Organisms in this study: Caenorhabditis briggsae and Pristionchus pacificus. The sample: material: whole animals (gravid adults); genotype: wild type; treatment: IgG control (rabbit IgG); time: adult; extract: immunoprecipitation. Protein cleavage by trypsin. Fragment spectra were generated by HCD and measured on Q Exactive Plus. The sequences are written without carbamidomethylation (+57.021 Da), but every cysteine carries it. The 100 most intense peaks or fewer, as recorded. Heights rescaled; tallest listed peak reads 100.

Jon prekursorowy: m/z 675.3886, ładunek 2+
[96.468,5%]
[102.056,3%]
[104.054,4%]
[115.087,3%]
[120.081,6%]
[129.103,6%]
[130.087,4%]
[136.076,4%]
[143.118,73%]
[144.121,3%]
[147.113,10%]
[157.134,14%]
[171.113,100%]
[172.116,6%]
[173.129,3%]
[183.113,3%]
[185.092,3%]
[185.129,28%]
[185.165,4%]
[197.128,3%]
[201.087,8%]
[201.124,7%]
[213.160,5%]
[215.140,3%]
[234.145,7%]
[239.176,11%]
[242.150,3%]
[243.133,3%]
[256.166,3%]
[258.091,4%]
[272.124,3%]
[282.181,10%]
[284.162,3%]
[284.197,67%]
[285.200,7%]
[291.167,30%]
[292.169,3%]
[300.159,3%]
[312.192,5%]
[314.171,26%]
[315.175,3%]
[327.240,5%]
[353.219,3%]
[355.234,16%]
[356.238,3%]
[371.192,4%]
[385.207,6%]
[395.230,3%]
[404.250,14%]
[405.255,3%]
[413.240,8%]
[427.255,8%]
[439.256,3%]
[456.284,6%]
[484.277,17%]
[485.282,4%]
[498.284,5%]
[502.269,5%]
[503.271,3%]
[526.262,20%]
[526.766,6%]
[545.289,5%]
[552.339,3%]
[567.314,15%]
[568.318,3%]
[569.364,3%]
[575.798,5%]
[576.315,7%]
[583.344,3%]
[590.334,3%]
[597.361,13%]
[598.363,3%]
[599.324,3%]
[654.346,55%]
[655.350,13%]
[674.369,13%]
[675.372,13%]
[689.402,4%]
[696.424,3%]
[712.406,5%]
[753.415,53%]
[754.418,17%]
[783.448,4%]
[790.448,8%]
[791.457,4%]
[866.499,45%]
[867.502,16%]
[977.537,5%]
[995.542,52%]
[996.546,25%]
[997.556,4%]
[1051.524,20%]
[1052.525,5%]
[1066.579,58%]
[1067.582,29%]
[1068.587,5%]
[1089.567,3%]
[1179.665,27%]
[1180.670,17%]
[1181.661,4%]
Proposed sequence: AVLAELVSYIGSK
Posterior probability: 99%
Mods: none
Calculated mass: 1348.7602 Da
Cleavages seen: 11 of 12
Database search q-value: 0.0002
From protein: long-chain-fatty-acid--CoA ligase (WBGene00110235, A0A2A6D3E8)
Residues: 662-674
Taxon: Pristionchus pacificus
Neutral mass: 1348.763 Da
Residues whose order the peaks leave open: A1-V2
Matched peaks:
* 171.113 = b_2
* 143.118 = a_2
* 284.197 = b_3
* 1066.579 = y_10
* 654.346 = y_6
* 753.415 = y_7
* 995.542 = y_9
* 866.499 = y_8
* 291.167 = y_3
* 1067.582 = y_10 isotope
* 185.129 = int. LA
* 1179.665 = y_11
* 314.171 = int. LAE
* 996.546 = y_9 isotope
* 754.418 = y_7 isotope
* 484.277 = b_5
* 1180.670 = y_11 isotope
* 867.502 = y_8 isotope
* 355.234 = b_4
* 567.314 = y_5
* 404.250 = y_4
* 157.134 = int. LA-CO
* 655.350 = y_6 isotope
* 597.361 = b_6
* 147.113 = y_1
* 201.087 = int. AE
* 427.255 = int. LAEL
* 413.240 = int. VLAE
* 285.200 = b_3 isotope
* 234.145 = y_2
* 129.103 = y_1-H2O
* 456.284 = a_5
* 172.116 = b_2 isotope
* 327.240 = a_4
* 1068.587 = y_10 2nd isotope
* 977.537 = y_9-H2O
* 213.160 = int. VL
* 136.076 = Y immonium
* 130.087 = y_1-NH3
* 185.165 = int. VL-CO
* 485.282 = b_5 isotope
* 997.556 = y_9 2nd isotope
* 243.133 = int. EL
* 598.363 = b_6 isotope
* 696.424 = b_7
* 568.318 = y_5 isotope
* 292.169 = y_3 isotope
* 405.255 = y_4 isotope
* 144.121 = a_2 isotope
* 215.140 = int. EL-CO
* 102.056 = E immonium
* 590.334 = y_11^2+
* 356.238 = b_4 isotope
* 315.175 = int. LAE isotope
* 569.364 = a_6